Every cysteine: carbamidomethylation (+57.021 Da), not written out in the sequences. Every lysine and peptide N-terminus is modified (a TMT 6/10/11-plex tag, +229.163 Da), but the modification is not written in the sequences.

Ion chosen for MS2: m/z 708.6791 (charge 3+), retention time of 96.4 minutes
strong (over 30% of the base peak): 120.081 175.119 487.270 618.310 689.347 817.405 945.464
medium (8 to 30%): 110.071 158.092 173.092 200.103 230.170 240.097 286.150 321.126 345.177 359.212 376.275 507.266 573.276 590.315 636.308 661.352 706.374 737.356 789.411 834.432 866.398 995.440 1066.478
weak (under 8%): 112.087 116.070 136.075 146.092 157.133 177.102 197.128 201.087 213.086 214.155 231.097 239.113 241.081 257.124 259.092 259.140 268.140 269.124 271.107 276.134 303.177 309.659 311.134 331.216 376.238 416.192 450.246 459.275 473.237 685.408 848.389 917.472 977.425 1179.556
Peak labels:
175.119,y1 +R
303.177,y2 +Q
450.246,y3 +F
507.266,y4 +G
636.308,y5 +Q[+0.9840]
737.356,y6 +T
866.398,y7 +E
995.440,y8 +E
1066.478,y9 +A
1179.556,y10 +L
359.212,b1 +E
487.270,b2 +Q
618.310,b3 +M
689.347,b4 +A
817.405,b5 +Q
945.464,b6 +Q
158.092,y1-NH3
286.150,y2-NH3
848.389,y7-H2O
977.425,y8-H2O
331.216,a1
459.275,a2
590.315,a3
661.352,a4
789.411,a5
917.472,a6
173.092,int AE-CO
200.103,int AQ
201.087,int AE
213.086,int ET-H2O
231.097,int ET
241.081,int EE-H2O
257.124,int QQ
259.092,int EE
276.134,int FQ
112.087,immonium R-NH3
120.081,immonium F
230.170,tag ion
First choice: EQMAQQLAEETQ[+0.9840]GFQR (confidence 0.99)
Chemical formula: C86[13C]4H143N24[15N]O32S; Calculated mass: 2123.0156 Da; Mass error: -0.1 ppm; Share of listed intensity explained: 82%; Bond coverage: 15 of 15; Order not fixed by the main ion series: none

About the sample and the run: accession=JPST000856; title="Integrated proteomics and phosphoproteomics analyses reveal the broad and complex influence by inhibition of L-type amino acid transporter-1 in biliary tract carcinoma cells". Sample from Homo sapiens. Protein cleavage by trypsin. MS/MS acquired on Q Exactive.